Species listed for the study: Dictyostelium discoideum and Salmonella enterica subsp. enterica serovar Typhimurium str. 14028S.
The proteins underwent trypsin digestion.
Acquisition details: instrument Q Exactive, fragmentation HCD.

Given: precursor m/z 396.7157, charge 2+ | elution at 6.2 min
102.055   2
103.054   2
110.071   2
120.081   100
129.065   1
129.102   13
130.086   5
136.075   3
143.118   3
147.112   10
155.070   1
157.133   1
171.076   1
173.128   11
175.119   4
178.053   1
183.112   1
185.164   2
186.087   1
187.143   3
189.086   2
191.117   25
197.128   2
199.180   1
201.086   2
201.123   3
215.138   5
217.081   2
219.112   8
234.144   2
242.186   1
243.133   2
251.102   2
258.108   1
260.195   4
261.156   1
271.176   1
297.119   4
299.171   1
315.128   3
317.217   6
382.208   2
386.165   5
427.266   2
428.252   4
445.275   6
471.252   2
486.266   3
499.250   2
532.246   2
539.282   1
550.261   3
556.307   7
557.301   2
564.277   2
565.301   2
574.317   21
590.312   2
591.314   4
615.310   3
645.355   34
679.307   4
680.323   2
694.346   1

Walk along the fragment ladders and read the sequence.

The precursor ion (m/z 396.7157, charge 2+) has a neutral mass of 791.417 Da.

Reading the y ions from the C-terminus, with water plus a proton (19.018) as the start:
y1 147.112: +128.094 = K
y2 260.195: +113.083 = L/I
y3 317.217: +57.022 = G
y4 445.275: +128.058 = Q
y5 574.317: +129.042 = E
y6 645.355: +71.038 = A
Spacing between the final y ion and MH+: 147.07 = F

FAEQGIK is the matched peptide, and its calculated mass is 791.418 Da. The mass differences alone cannot distinguish L from I.

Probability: 0.99
Identified fragments: 102.055: imm E, 120.081: imm F, 129.102: y1-H2O, 130.086: y1-NH3, 147.112: y1, 186.087: int. QG, 191.117: a2, 201.086: int. AE, 219.112: b2, 242.186: y2-H2O, 258.108: int. EQ, 260.195: y2, 297.119: int. EQG-H2O, 299.171: int. QGI, 315.128: int. EQG, 317.217: y3, 386.165: int. AEQG, 427.266: y4-H2O, 428.252: y4-NH3, 445.275: y4, 556.307: y5-H2O, 574.317: y5, 645.355: y6